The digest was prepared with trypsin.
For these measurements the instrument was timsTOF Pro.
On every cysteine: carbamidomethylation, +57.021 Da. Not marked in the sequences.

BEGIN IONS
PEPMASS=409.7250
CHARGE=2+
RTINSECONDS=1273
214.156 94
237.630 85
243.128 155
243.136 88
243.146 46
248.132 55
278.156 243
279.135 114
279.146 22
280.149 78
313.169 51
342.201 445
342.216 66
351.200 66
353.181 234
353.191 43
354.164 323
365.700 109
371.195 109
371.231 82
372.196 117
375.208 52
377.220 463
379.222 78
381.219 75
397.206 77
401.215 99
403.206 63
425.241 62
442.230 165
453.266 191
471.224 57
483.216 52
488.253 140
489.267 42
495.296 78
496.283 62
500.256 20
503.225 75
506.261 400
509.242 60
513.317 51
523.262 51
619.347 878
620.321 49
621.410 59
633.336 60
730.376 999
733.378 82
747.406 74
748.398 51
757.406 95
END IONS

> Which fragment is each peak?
[(278.156, "y2"), (342.201, "internal-LEV"), (353.181, "internal-QLE-H2O"), (365.700, "y6-NH3(2+)"), (371.195, "internal-QLE"), (377.220, "y3"), (401.215, "p-NH3(2+)"), (442.230, "b4"), (488.253, "y4-H2O"), (506.261, "y4"), (619.347, "y5"), (730.376, "y6-NH3"), (747.406, "y6")]

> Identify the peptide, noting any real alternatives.
AQLEVMK (0.99)

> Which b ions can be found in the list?
b4.